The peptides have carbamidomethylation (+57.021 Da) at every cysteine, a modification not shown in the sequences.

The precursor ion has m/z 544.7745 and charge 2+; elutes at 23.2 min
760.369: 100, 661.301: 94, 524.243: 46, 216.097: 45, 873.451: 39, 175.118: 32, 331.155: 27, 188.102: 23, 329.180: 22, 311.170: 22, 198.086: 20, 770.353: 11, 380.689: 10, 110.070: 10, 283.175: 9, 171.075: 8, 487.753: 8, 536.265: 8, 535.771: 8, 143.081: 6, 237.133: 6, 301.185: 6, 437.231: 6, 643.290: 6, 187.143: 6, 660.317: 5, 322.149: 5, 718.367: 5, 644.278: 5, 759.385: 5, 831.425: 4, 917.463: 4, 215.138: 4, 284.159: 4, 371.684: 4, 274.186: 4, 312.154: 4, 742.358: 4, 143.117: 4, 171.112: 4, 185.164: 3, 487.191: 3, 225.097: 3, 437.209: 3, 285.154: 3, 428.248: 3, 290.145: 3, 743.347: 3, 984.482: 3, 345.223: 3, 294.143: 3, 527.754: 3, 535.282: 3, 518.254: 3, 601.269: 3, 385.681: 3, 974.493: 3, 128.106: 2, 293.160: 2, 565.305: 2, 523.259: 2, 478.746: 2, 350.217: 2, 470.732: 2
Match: NTIVHSFN(+0.98)R, 0.99
Modifications: deamidation on N8; Chemical formula: C47H73N15O15; Precursor error: -6.1 ppm; Share of listed intensity explained: 84%; Cleavages seen: 8 of 8; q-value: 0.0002; From protein: Aconitate hydratase A (Fjoh_1952, A5FII8); Species: Flavobacterium johnsoniae; Measured neutral mass: 1087.534 Da; Stretches of unproven order: none
Assigned peaks: y6 760.369, y5 661.301, y4 524.243, b2 216.097, y7 873.451, y1 175.118, y5^2 331.155, a2 188.102, b3 329.180, b3-H2O 311.170, b2-H2O 198.086, y6^2 380.689, H immonium 110.070, y8^2 487.753, prec-NH3^2 536.265, prec-H2O^2 535.771, internal VH 237.133, a3 301.185, y7^2 437.231, y5-H2O 643.290, internal TI-CO 187.143, y5-H2O^2 322.149, y5-NH3 644.278, internal TI 215.138, y6-H2O^2 371.684, b3-NH3 312.154, y6-H2O 742.358, internal HSFN(+0.98) 487.191, internal HS 225.097, y3 437.209, b4 428.248, y2 290.145, y6-NH3 743.347, y8 974.493, b5 565.305, y8-H2O^2 478.746, internal IVH 350.217

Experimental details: The sample was sourced from Flavobacterium johnsoniae UW101. The proteins were cleaved with trypsin. Instrument | Orbitrap Fusion Lumos.